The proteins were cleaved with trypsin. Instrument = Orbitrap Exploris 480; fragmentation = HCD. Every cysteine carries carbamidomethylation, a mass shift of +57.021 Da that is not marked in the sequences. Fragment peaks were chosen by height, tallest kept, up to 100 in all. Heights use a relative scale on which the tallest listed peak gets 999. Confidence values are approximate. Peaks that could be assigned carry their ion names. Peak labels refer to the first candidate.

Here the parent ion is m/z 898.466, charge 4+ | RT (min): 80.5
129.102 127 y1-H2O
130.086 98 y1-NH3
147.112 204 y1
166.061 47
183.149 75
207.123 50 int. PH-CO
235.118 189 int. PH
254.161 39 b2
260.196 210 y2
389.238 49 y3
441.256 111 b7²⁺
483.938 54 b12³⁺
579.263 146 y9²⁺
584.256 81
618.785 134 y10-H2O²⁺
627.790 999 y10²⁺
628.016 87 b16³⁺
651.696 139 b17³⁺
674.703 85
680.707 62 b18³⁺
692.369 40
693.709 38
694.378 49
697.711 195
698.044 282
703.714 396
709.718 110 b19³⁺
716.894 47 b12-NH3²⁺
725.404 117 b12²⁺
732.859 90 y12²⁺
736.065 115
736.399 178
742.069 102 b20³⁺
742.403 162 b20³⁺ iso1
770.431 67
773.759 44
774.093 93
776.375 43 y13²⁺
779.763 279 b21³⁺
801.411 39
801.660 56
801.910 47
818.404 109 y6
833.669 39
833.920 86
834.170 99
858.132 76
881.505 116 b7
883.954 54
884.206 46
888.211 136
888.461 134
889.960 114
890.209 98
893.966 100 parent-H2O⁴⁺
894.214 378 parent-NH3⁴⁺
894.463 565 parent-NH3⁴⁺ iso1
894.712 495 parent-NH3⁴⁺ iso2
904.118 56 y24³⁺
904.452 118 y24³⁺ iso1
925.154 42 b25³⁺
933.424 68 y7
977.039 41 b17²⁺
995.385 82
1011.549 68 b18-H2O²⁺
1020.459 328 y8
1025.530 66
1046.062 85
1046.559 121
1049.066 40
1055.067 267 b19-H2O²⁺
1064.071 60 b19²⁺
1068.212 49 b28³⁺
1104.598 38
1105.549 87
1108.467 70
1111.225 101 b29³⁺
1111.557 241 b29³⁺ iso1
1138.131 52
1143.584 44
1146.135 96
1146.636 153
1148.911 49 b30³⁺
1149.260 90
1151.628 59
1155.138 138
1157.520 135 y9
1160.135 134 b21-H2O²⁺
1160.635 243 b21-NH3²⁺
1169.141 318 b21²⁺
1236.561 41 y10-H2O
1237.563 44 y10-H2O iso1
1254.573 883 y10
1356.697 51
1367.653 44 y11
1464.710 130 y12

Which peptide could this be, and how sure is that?
RPRRSLDSPRLDGYVLASSPIPHSDWNEELK
Estimated probability: 99%

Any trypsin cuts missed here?
After R3, R4 and R10; 3 in total.

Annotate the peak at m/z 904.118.
The ion y24³⁺ accounts for m/z 904.118: the last 24 residues (SPRLDGYVLASSPIPHSDWNEELK), charge 3+.